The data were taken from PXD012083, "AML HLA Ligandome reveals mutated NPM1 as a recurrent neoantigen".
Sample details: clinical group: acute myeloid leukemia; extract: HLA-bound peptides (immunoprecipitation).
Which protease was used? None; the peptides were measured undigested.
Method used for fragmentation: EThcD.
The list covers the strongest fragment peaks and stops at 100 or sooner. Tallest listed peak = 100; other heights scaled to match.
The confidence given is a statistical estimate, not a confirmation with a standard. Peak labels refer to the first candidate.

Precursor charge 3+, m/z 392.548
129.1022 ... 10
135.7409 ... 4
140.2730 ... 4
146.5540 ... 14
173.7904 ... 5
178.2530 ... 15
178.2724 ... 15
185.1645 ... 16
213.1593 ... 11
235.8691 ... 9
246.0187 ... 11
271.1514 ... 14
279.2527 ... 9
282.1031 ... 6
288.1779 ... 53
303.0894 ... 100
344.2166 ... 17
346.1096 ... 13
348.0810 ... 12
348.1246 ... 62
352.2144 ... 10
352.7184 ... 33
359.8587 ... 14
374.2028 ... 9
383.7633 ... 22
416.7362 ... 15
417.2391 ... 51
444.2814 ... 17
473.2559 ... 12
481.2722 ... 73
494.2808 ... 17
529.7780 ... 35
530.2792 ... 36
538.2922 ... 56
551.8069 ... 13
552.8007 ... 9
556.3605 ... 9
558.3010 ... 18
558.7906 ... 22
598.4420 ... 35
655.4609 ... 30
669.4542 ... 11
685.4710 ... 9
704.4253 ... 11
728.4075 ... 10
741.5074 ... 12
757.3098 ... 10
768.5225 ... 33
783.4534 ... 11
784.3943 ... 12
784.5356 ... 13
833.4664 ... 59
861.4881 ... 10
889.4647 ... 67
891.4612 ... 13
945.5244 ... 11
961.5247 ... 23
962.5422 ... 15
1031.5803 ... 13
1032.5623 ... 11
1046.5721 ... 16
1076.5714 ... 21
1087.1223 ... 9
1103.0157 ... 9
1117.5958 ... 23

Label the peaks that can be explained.
* 889.4647 = z7
* 271.1514 = b2 +NR
* 529.7780 = b8²⁺
* 288.1779 = c2 +NR
* 444.2814 = c3 +R
* 704.4253 = c5 +LF
* 352.7184 = c5²⁺
* 833.4664 = c6 +E
* 417.2391 = c6²⁺
* 961.5247 = c7 +Q
* 481.2722 = c7²⁺
* 538.2922 = c8²⁺ +N
* 1046.5721 = z8+H
* 530.2792 = b8²⁺ isotope

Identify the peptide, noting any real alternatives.
NRRLFEQNV [firm, 99%]

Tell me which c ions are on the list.
c2, c3, c5, c6, c7 and c8.

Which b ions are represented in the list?
b2 and b8.

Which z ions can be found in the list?
z7.

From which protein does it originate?
NEDD8-conjugating enzyme Ubc12 (UBE2M, P61081), residues 156 to 164.